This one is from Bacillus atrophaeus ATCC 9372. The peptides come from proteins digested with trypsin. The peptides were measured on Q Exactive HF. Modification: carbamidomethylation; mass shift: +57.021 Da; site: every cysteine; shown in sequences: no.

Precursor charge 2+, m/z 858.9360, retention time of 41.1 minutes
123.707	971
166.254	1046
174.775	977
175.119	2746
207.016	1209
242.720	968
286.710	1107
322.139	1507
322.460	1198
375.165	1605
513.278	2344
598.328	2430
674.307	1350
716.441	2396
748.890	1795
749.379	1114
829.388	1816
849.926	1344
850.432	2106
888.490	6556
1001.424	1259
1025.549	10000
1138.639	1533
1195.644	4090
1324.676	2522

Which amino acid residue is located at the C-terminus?
Arginine (R).

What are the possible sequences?
- GYTAEGIHGDLTQAKR [almost certain]

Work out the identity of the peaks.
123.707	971 ?
166.254	1046 ?
174.775	977 ?
175.119	2746 y1
207.016	1209 ?
242.720	968 ?
286.710	1107 ?
322.139	1507 b3
322.460	1198 ?
375.165	1605 b4-H2O
513.278	2344 y9(2+)
598.328	2430 y11(2+)
674.307	1350 b7-H2O
716.441	2396 y6
748.890	1795 y14(2+)
749.379	1114 ?
829.388	1816 b8
849.926	1344 precursor-H2O(2+)
850.432	2106 precursor-NH3(2+)
888.490	6556 y8
1001.424	1259 b10
1025.549	10000 y9
1138.639	1533 y10
1195.644	4090 y11
1324.676	2522 y12

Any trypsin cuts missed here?
Yes, 1; the enzyme did not cut after K15.

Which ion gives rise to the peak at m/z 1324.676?
The ion observed at m/z 1324.676 is y12. It represents the last 12 residues (EGIHGDLTQAKR), charge 1+.

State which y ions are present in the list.
y1, y6, y8, y9, y10, y11, y12 and y14.

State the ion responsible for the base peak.
The identity of the m/z 1025.549 peak is y9: the last 9 residues (HGDLTQAKR), charge 1+.